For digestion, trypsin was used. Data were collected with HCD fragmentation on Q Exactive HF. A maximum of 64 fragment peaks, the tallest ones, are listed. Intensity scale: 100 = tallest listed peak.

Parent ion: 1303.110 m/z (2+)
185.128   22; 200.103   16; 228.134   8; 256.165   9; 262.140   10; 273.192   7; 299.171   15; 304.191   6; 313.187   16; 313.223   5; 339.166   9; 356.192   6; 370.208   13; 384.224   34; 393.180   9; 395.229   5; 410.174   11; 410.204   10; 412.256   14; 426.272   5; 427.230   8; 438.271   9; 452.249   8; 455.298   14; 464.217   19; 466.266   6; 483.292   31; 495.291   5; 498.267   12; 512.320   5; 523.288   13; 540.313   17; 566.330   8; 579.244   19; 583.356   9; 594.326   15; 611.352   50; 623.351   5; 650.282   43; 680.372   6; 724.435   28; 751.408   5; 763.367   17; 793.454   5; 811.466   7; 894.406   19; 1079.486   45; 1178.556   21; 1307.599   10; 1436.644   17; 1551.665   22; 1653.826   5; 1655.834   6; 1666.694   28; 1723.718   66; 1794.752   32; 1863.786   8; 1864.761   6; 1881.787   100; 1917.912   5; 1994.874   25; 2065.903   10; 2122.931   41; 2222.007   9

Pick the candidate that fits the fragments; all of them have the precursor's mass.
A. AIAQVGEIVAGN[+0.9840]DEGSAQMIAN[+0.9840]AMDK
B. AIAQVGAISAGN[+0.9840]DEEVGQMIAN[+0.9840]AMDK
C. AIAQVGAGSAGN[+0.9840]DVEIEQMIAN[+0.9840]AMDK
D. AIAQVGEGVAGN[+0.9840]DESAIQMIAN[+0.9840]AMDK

It's B: AIAQVGAISAGN[+0.9840]DEEVGQMIAN[+0.9840]AMDK.

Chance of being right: 99%
Ions assigned: 185.128 -> b2 | 200.103 -> AQ internal | 228.134 -> QV internal | 256.165 -> b3 | 262.140 -> y2 | 299.171 -> AQV internal | 313.187 -> IAQ internal | 356.192 -> AQVG internal | 384.224 -> b4 | 393.180 -> y3 | 412.256 -> IAQV internal | 455.298 -> a5 | 464.217 -> y4 | 466.266 -> b5-NH3 | 483.292 -> b5 | 512.320 -> a6 | 523.288 -> b6-NH3 | 540.313 -> b6 | 579.244 -> y5 | 583.356 -> a7 | 594.326 -> b7-NH3 | 611.352 -> b7 | 650.282 -> y6 | 724.435 -> b8 | 763.367 -> y7 | 793.454 -> b9-H2O | 811.466 -> b9 | 894.406 -> y8 | 1079.486 -> y10 | 1178.556 -> y11 | 1307.599 -> y12 | 1436.644 -> y13 | 1551.665 -> y14 | 1666.694 -> y15 | 1723.718 -> y16 | 1794.752 -> y17 | 1863.786 -> y18-H2O | 1864.761 -> y18-NH3 | 1881.787 -> y18 | 1994.874 -> y19 | 2065.903 -> y20 | 2122.931 -> y21 | 2222.007 -> y22